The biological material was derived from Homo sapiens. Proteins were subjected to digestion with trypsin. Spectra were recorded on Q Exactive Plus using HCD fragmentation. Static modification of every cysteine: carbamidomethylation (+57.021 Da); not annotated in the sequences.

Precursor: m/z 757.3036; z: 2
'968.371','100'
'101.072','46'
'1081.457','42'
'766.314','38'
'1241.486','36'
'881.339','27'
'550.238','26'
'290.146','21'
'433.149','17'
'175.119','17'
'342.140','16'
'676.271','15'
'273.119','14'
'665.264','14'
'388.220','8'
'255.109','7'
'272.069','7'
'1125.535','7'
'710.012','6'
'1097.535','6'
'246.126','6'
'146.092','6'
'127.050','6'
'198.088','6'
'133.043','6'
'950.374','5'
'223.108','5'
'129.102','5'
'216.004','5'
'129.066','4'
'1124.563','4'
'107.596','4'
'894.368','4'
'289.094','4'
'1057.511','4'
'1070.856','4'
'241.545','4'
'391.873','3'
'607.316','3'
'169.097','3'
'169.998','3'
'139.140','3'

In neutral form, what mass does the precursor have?
A neutral mass of 1512.593 Da follows from (m/z − 1.00728) × 2.

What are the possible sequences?
GSQCLSDTDCNTR
Est. probability: 99%

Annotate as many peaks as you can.
  101.072 Imm-Q
  127.050 b2-H2O
  133.043 Imm-C(cam)
  175.119 y1
  255.109 b3-H2O
  273.119 b3
  289.094 internal QC
  433.149 b4
  550.238 y4
  665.264 y5
  676.271 y11-H2O(2+)
  766.314 y6
  881.339 y7
  968.371 y8
  1081.457 y9
  1241.486 y10

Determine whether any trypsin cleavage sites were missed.
None.